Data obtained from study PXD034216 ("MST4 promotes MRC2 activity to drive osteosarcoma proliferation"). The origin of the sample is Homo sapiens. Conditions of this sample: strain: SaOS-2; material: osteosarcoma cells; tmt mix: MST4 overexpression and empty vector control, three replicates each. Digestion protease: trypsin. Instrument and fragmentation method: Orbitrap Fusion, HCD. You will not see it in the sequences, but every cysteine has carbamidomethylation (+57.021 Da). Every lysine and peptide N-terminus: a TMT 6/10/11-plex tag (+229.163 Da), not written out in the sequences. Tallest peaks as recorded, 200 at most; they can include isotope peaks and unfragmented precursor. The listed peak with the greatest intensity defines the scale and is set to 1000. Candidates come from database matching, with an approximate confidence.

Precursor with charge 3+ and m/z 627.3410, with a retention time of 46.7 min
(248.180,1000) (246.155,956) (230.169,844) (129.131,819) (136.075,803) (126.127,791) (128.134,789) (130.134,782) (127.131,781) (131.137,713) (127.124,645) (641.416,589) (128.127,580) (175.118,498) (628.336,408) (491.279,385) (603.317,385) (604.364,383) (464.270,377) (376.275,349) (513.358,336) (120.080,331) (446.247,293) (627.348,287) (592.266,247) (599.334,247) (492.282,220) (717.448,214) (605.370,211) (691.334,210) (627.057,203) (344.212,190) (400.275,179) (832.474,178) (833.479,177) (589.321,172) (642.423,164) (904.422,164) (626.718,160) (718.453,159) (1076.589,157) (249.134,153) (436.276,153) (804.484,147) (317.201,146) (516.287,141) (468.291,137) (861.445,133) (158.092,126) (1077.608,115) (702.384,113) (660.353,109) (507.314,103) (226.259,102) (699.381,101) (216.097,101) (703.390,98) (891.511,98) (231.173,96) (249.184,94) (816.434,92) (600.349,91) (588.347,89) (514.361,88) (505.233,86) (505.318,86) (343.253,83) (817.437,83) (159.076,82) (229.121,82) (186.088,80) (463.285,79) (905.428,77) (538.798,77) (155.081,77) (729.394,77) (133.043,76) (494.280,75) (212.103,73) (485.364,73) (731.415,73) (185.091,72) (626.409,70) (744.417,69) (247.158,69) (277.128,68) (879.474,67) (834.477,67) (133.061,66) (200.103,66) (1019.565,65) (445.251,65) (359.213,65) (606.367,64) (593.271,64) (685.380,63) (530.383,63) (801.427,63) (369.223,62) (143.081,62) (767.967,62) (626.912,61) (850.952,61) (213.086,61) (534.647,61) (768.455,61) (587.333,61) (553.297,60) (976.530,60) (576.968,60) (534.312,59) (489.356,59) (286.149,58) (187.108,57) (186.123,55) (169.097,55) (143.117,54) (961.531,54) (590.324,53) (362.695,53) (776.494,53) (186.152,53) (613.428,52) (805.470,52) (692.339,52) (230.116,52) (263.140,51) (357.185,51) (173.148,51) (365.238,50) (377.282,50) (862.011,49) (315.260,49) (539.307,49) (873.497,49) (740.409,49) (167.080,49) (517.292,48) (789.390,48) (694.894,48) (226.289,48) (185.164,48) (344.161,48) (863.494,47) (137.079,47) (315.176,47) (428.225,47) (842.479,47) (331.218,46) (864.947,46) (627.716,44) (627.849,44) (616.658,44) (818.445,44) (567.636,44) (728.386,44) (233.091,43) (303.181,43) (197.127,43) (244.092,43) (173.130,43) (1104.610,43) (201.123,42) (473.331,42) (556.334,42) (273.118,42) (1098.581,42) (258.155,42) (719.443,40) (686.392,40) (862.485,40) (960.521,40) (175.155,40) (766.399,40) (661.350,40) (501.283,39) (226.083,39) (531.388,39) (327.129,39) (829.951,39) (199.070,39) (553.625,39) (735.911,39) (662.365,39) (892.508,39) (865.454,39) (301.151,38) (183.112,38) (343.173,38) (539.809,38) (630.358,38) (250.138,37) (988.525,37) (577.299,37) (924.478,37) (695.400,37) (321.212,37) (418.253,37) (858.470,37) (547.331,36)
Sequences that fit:
  LGLQYSQGLVSGSN[Deamidated]AR, 98%
Chemical formula: C78[13C]4H135N22[15N]O27
Calculated monoisotopic mass: 1879.0002 Da
Error: +0.5 ppm
Share of listed intensity explained: 46%
Protein: Translation initiation factor eIF2B subunit delta (EIF2B4, Q9UI10)
Residues: 210-225
Taxon: Homo sapiens
Residues the ladder does not order: G12-N14
Explained peaks:
- 246.155: y2
- 230.169: intact tag
- 129.131: tag reporter
- 136.075: Imm-Y
- 126.127: tag reporter
- 128.134: tag reporter
- 130.134: tag reporter
- 127.131: tag reporter
- 131.137: tag reporter
- 127.124: tag reporter
- 641.416: b4
- 128.127: tag reporter
- 175.118: y1
- 513.358: b3
- 592.266: y6
- 691.334: y7
- 400.275: b2
- 642.423: b4 iso1
- 1076.589: b8
- 804.484: b5
- 861.445: y9
- 158.092: y1-17
- 216.097: y4-17^2
- 891.511: b6
- 231.173: intact tag iso1
- 514.361: b3 iso1
- 505.233: y5
- 343.253: b1
- 485.364: a3
- 247.158: y2 iso1
- 1019.565: b7
- 593.271: y6 iso1
- 692.339: y7 iso1
- 315.260: a1
- 873.497: b6-18
- 137.079: Imm-Y iso1
- 273.118: SQG internal
- 892.508: b6 iso1
- 343.173: y3-18